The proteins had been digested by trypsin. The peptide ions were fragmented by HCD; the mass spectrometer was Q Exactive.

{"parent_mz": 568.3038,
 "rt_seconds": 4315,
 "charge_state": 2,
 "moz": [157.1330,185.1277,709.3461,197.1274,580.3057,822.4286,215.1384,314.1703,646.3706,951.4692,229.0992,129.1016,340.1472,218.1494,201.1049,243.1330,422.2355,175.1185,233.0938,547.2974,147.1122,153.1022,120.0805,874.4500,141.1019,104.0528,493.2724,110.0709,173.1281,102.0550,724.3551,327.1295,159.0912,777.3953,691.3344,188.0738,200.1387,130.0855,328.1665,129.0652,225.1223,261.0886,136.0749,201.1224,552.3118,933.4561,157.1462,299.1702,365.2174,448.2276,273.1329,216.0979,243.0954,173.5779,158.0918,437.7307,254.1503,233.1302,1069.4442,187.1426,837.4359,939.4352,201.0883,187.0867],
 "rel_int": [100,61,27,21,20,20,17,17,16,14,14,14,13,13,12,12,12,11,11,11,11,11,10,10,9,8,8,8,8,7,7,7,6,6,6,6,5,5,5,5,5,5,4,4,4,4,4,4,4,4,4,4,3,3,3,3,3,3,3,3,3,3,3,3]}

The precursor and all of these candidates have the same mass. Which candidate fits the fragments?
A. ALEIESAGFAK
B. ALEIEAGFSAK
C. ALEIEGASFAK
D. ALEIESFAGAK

A, which is ALEIESAGFAK.

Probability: 0.99
Assignments:
- y(1), 147.1122
- y(2), 218.1494
- y(3), 365.2174
- y(4), 422.2355
- y(5), 493.2724
- y(6), 580.3057
- y(7), 709.3461
- y(8), 822.4286
- y(9), 951.4692
- b(2), 185.1277
- b(3), 314.1703
- y(1)-H2O, 129.1016
- y(1)-NH3, 130.0855
- y(2)-H2O, 200.1387
- y(2)-NH3, 201.1224
- y(7)-H2O, 691.3344
- y(9)-H2O, 933.4561
- a(2), 157.1330
- int. AG, 129.0652
- int. LE-CO, 215.1384
- int. SAG, 216.0979
- int. LE-H2O, 225.1223
- int. LE, 243.1330
- E immonium, 102.0550
- F immonium, 120.0805